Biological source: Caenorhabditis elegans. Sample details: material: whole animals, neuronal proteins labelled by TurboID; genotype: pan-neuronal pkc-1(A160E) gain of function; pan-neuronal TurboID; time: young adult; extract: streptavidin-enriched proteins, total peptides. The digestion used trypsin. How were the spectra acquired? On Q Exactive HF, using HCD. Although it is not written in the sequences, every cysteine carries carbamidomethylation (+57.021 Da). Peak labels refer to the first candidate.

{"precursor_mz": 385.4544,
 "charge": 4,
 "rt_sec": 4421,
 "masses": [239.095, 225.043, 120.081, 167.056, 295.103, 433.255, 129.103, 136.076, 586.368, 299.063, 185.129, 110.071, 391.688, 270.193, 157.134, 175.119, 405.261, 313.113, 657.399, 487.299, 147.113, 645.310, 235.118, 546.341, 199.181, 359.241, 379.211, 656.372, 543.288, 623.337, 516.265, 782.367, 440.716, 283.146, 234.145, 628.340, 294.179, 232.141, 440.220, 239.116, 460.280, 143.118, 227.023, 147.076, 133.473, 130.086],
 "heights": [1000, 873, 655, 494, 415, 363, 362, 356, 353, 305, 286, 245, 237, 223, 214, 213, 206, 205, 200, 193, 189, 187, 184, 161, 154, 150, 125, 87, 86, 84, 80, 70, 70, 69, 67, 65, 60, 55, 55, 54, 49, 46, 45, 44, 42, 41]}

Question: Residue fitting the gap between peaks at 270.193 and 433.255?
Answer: Between the peaks lies a gap of 163.062, matching tyrosine (Y), for which the residue mass is 163.063.

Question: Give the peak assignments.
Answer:
175.119  y1 +R
232.141  y2 +G
379.211  y3 +F
516.265  y4 +H
645.310  y5 +E
782.367  y6 +H
391.688  y6^2+
440.220  y7^2+ +P
270.193  b2 +RL
433.255  b3 +Y
546.341  b4 +L
405.261  a3
110.071  imm. H
120.081  imm. F
136.076  imm. Y

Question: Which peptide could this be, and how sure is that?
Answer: RLYLNPHEHFGR [99%]

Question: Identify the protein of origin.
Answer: ATP synthase subunit e, mitochondrial (CELE_F44E5.1, Q9XU97), residues 17 to 28.

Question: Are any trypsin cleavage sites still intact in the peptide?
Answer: 1 (after R1).